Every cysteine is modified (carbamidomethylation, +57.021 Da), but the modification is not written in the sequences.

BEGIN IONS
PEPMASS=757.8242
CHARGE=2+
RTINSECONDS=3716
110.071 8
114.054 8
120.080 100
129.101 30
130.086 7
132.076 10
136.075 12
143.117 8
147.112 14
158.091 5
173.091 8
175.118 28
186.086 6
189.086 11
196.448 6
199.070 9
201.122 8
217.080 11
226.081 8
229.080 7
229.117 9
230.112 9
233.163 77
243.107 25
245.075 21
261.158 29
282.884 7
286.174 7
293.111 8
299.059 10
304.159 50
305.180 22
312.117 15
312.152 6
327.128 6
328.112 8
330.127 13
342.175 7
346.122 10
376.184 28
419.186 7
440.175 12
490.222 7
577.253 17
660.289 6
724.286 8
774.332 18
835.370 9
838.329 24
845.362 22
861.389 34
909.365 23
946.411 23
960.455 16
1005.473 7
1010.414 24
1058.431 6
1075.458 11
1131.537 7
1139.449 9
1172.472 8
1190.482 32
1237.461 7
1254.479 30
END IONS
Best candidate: FLDETANM(+15.99)SADER (confidence 99%)
Elemental formula: C61H95N17O26S | Calculated mass: 1513.6355 Da | Share of listed intensity explained: 64% | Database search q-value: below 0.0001 | Precursor neutral mass: 1513.634 Da
Fragment assignments: [(120.080, "Imm-F"), (158.091, "y1-NH3"), (173.091, "internal-TA"), (175.118, "y1"), (186.086, "internal-AN"), (201.122, "internal-LD-CO"), (217.080, "internal-DE-CO"), (229.117, "internal-LD"), (233.163, "a2"), (245.075, "internal-DE"), (261.158, "b2"), (304.159, "y2"), (328.112, "internal-DET-H2O"), (346.122, "internal-DET"), (376.184, "b3"), (419.186, "y3"), (490.222, "y4"), (577.253, "y5"), (660.289, "y6-CH4SO"), (724.286, "y6"), (774.332, "b7-NH3"), (838.329, "y7"), (845.362, "y8-CH4SO"), (909.365, "y8"), (946.411, "y9-CH4SO"), (1010.414, "y9"), (1075.458, "y10-CH4SO"), (1139.449, "y10"), (1190.482, "y11-CH4SO"), (1237.461, "y11-NH3"), (1254.479, "y11")]

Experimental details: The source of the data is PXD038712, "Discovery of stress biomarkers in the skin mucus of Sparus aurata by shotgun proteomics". Sample organism: Sparus aurata. Sample details: material: skin mucus; treatment: repeated net-handling. Protein cleavage by trypsin. The data come from Q Exactive.